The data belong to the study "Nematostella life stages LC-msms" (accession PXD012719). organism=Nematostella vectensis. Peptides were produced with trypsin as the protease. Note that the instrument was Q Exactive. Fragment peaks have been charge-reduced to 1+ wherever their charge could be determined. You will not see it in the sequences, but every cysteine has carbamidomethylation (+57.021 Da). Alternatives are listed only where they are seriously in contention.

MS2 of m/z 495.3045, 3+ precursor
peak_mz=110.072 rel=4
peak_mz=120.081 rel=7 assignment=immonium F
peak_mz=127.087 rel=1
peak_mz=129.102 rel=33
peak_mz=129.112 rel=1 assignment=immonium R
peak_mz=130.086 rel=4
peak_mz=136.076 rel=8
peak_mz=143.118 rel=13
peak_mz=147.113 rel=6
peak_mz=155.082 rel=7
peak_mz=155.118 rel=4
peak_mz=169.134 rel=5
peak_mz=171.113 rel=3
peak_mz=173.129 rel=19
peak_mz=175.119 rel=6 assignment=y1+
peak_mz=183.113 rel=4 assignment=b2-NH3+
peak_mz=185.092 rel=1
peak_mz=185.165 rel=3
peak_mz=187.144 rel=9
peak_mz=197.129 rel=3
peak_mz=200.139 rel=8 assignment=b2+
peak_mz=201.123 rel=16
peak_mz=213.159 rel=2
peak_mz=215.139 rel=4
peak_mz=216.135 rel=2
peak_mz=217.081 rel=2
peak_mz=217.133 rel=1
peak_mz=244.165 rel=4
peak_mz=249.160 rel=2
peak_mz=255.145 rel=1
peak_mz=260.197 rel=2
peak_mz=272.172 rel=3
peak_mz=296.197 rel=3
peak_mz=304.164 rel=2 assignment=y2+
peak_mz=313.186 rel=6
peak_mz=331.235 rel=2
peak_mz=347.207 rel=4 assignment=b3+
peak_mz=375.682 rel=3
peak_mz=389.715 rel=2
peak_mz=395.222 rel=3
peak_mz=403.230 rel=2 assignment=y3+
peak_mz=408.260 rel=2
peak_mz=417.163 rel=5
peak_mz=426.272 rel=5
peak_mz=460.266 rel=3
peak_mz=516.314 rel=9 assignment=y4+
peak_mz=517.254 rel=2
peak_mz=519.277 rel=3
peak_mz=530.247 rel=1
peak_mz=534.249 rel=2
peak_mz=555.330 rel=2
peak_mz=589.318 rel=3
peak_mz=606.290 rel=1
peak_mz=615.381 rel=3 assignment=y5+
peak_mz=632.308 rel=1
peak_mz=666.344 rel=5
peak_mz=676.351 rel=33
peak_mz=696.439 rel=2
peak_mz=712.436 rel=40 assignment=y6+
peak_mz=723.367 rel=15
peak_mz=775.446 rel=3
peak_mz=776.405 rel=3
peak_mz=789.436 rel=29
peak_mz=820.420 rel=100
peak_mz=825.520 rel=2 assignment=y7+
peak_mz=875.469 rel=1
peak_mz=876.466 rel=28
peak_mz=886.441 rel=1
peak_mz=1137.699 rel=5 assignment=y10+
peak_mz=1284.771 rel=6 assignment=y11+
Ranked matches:
1. AKFPSKIPVIVER | secure
PTMs: none; Theoretical neutral mass: 1482.8922 Da; Error: -0.4 ppm; Taxon: Nematostella vectensis; Measured neutral mass: 1482.892 Da; Residues the ladder does not order: A1-K2, P4-K6